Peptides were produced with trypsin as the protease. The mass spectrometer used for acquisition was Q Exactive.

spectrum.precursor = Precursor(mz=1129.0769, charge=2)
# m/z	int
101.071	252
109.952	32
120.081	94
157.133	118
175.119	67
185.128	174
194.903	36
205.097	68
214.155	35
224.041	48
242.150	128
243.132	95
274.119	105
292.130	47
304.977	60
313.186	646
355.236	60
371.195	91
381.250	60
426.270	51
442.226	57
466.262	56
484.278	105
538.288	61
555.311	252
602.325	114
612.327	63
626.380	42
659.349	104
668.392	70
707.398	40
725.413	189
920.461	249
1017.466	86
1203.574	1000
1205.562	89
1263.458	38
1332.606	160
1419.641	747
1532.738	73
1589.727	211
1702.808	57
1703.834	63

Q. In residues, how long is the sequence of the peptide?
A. Number of residues: 21.

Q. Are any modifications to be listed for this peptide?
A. None to report.

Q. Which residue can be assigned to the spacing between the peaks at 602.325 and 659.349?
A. Peak-to-peak difference 57.024; matches glycine (G), residue mass 57.021.

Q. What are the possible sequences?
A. ALQIELGISEPADNFGPTTQR
Probability correct: 0.99
Other candidates: nothing close

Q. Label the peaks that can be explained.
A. 101.071 Q immonium, 120.081 F immonium, 157.133 a2, 175.119 y1, 185.128 b2, 205.097 internal FG, 214.155 internal LQ-28, 242.150 internal LQ, 243.132 internal IE, 313.186 b3, 355.236 internal LQI, 426.270 b4, 484.278 internal LQIE, 538.288 b5-17, 555.311 b5, 602.325 y5, 659.349 y6, 668.392 b6, 707.398 b7-18, 725.413 b7, 920.461 y8, 1017.466 y9-18, 1203.574 y11, 1332.606 y12, 1419.641 y13, 1532.738 y14, 1589.727 y15, 1702.808 y16

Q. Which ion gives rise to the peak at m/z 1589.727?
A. The signal at m/z 1589.727 is annotated y15: the last 15 residues (GISEPADNFGPTTQR), charge 1+.